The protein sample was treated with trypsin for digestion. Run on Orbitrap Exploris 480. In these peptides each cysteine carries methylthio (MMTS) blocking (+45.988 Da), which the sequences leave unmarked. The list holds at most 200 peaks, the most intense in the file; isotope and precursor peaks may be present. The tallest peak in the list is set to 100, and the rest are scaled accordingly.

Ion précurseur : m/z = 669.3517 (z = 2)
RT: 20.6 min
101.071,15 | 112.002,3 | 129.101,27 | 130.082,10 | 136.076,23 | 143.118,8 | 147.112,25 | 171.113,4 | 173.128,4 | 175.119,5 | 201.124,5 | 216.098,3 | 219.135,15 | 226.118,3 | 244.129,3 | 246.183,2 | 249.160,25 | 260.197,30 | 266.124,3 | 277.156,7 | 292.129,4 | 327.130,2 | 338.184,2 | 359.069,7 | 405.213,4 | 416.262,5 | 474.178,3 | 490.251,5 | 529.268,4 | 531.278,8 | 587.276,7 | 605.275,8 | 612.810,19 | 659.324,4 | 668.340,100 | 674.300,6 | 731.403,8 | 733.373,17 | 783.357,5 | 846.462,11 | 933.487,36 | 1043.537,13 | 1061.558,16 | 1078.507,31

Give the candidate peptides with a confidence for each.
LYQSLKDDDIK
Estimated confidence: 99%

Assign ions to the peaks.
101.071 (immonium Q), 129.101 (y(1)-H2O+), 136.076 (immonium Y), 147.112 (y(1)+), 173.128 (internal-SL-CO), 201.124 (internal-SL), 216.098 (internal-QS), 244.129 (internal-KD), 249.160 (a(2)+), 260.197 (y(2)+), 277.156 (b(2)+), 292.129 (internal-YQ), 405.213 (b(3)+), 490.251 (y(4)+), 531.278 (y(9)++), 587.276 (y(5)-H2O+), 605.275 (y(5)+), 612.810 (y(10)++), 733.373 (y(6)+), 846.462 (y(7)+), 933.487 (y(8)+), 1043.537 (y(9)-H2O+), 1061.558 (y(9)+), 1078.507 (b(9)+)

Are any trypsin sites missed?
Missed after K6; count 1.

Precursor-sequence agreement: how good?
The theoretical value, m/z 669.3510, yields a relative error of +1.0 ppm.